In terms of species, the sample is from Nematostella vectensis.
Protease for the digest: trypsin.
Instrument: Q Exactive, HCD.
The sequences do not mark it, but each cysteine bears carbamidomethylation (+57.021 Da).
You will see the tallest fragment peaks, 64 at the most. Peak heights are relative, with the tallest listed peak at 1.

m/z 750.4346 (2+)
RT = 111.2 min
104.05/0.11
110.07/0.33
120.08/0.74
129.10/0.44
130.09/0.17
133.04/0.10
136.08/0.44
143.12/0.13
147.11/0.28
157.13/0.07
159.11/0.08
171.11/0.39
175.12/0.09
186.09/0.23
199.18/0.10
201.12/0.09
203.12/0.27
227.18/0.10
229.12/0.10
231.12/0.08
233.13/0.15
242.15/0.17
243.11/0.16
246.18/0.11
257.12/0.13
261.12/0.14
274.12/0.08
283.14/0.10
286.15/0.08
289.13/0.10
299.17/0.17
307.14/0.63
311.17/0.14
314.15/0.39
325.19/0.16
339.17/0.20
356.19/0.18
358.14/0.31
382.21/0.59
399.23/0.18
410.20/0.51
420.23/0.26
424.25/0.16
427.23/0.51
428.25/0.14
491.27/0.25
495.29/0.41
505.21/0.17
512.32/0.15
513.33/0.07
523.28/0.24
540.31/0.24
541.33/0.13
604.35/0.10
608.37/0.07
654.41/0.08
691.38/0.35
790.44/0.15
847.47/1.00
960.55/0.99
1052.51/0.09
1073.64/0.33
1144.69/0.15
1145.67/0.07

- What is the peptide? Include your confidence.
  LGANAILGVSLAICK - high, 99%

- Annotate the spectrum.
  147.11 y1, 307.14 y2, 420.23 y3, 491.27 y4, 604.35 y5, 691.38 y6, 790.44 y7, 847.47 y8, 960.55 y9, 1073.64 y10, 1144.69 y11, 171.11 b2, 242.15 b3, 356.19 b4, 427.23 b5, 540.31 b6, 129.10 y1-18, 130.09 y1-17, 289.13 y2-18, 339.17 b4-17, 410.20 b5-17, 523.28 b6-17, 143.12 a2, 399.23 a5, 512.32 a6, 186.09 int AN, 199.18 int IL-28, 201.12 int SL, 227.18 int IL, 243.11 int GAN, 257.12 int ANA, 274.12 int IC, 299.17 int NAI, 314.15 int GANA, 133.04 immonium C(cam)